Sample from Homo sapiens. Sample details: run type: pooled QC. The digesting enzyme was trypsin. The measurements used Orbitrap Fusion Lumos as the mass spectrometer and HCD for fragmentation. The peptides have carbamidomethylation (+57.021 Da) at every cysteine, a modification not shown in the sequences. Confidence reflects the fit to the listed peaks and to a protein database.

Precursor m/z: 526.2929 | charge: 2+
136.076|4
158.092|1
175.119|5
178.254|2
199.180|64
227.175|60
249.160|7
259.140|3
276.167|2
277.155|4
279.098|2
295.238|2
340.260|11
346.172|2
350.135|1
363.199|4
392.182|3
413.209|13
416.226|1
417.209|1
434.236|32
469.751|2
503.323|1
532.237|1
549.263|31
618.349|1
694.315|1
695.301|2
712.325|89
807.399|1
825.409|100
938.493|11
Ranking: unassigned